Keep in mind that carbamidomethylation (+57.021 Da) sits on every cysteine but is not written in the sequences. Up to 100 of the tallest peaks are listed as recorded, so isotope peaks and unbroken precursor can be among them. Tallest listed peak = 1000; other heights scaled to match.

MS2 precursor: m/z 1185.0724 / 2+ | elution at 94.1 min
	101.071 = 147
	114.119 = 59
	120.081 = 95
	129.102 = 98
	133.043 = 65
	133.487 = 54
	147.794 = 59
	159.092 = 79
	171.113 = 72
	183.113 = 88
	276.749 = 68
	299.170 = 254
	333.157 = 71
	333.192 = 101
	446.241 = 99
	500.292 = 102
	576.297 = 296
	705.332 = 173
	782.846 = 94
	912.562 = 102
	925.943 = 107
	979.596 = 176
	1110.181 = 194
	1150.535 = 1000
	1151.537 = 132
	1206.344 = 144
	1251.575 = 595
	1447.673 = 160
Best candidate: LGQFVAEIM(ox)LTPNAYEGWWK 0.90
Matched intensity: 69%
Backbone bonds with an ion: 8 of 19
Measured neutral mass: 2368.130 Da
Marked peaks: y9 at 1150.535, y10 at 1251.575, y4 at 576.297, b3 at 299.170, y5 at 705.332, Imm-Q at 101.071, y9+i at 1151.537, y2 at 333.192, b4 at 446.241, y1-H2O at 129.102, Imm-F at 120.081, Imm-W at 159.092, b2 at 171.113, internal GQF at 333.157

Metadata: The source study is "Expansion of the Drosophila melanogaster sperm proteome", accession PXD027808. Taxon: Drosophila melanogaster. Recorded for this sample: strain: w1118; material: sperm from seminal vesicles; time: 7 days old; medium: cornmeal medium. The protease here was trypsin. Note that the instrument was Q Exactive.